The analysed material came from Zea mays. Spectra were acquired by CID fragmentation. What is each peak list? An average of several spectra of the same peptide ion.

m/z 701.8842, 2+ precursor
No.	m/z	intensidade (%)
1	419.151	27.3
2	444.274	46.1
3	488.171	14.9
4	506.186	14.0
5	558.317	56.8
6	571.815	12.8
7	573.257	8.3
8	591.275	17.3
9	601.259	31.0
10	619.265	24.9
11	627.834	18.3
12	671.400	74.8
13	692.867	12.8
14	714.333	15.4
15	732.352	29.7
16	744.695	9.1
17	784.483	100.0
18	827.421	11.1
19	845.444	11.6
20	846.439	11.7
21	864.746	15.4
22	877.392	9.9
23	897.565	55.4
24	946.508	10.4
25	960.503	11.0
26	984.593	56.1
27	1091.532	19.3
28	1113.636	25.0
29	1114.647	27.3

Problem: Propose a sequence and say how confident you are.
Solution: TGMESLLINPISK (prob. 99%)

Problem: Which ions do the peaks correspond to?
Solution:
419.151  b4
444.274  y4
488.171  b5-H2O
506.186  b5
558.317  y5
591.275  a6
601.259  b6-H2O
619.265  b6
671.400  y6
692.867  prec-H2O(2+)
714.333  b7-H2O
732.352  b7
784.483  y7
827.421  b8-H2O
845.444  b8
846.439  b8 isotope
897.565  y8
984.593  y9
1113.636  y10
1114.647  y10 isotope

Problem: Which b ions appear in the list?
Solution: b4, b5, b6, b7 and b8.

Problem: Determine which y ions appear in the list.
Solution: y4, y5, y6, y7, y8, y9 and y10.

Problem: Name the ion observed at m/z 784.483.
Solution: The ion y7 accounts for m/z 784.483: the last 7 residues (LINPISK), charge 1+.